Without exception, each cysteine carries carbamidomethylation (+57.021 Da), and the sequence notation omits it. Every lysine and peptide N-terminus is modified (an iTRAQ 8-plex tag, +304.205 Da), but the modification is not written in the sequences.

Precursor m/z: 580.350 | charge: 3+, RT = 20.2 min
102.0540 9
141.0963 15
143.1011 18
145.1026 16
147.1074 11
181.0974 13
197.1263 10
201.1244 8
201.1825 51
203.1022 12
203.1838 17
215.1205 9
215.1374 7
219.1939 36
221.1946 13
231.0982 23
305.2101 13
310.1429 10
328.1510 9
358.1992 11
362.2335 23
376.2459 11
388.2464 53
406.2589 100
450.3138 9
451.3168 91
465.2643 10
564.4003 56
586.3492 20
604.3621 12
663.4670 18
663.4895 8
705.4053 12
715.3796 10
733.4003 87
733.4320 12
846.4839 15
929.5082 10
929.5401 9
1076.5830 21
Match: TPTEITEVIK (confidence 0.99)
Mods: only the fixed ones | Chemical formula: C64[13C]14H135N17[15N]2O24 | Monoisotopic mass: 1738.0338 Da | Explained intensity: 63% | Order taken from the database: P2-T3, T6-E7
Marked peaks: 406.2589 is b1; 451.3168 is y1; 733.4003 is b4; 564.4003 is y2; 388.2464 is y4-NH3^2+; 231.0982 is int(TE); 1076.5830 is b7; 586.3492 is b3-H2O; 663.4670 is y3; 846.4839 is b5; 305.2101 is cleaved tag; 604.3621 is b3; 705.4053 is a4; 203.1022 is int(TE-CO); 197.1263 is int(IT-H2O); 328.1510 is int(PTE); 102.0540 is immonium E; 215.1374 is int(IT)

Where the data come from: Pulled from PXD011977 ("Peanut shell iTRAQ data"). In terms of species, the sample is from Arachis hypogaea. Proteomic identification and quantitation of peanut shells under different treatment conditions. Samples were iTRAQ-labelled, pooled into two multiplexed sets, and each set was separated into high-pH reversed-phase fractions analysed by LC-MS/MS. Proteins were cut into peptides with trypsin. The spectra were recorded on TripleTOF 5600.